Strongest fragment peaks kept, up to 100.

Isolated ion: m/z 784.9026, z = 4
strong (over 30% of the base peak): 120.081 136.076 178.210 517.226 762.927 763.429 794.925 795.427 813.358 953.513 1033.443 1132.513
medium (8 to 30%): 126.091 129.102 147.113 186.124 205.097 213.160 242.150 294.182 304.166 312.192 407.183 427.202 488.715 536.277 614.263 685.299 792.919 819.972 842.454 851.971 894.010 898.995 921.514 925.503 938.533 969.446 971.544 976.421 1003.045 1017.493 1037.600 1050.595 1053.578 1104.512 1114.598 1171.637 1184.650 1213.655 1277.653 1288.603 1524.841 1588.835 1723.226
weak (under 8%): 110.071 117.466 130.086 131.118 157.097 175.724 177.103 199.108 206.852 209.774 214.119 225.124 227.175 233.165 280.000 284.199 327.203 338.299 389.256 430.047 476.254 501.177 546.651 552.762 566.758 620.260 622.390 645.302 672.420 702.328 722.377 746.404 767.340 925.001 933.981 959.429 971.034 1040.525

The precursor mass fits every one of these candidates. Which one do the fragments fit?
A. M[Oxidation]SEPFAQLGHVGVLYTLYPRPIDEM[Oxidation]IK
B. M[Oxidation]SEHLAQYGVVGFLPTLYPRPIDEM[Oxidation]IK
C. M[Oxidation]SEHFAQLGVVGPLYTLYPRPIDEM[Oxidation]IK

Option B, M[Oxidation]SEHLAQYGVVGFLPTLYPRPIDEM[Oxidation]IK. Totals of matched b and y ions: 6 for A, 22 for B and 6 for C.

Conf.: 0.99
Marked peaks: 110.071 = imm. H, 120.081 = imm. F, 129.102 = y1-H2O+, 130.086 = y1-NH3+, 136.076 = imm. Y, 147.113 = y1+, 157.097 = internal GV, 177.103 = internal GF-CO, 199.108 = internal PT, 205.097 = internal GF, 294.182 = internal LPT-H2O, 304.166 = internal VGF, 312.192 = internal LPT, 407.183 = b7++, 476.254 = internal LAQY, 488.715 = b8++, 501.177 = b4+, 517.226 = b9++, 536.277 = y4+, 566.758 = b10++, 614.263 = b5+, 685.299 = b6+, 746.404 = y12++, 762.927 = y13-CH4SO++, 763.429 = y13-CH4SO++ isotope, 794.925 = y13++, 795.427 = y13++ isotope, 813.358 = b7+, 921.514 = y16-CH4SO++, 925.001 = y15++, 953.513 = y16++, 969.446 = b9-CH4SO+, 976.421 = b8+, 1003.045 = y17++, 1033.443 = b9+, 1050.595 = y9-CH4SO+, 1104.512 = a10+, 1114.598 = y9+, 1132.513 = b10+, 1213.655 = y10-CH4SO+, 1277.653 = y10+, 1288.603 = b12+, 1524.841 = y13-CH4SO+, 1588.835 = y13+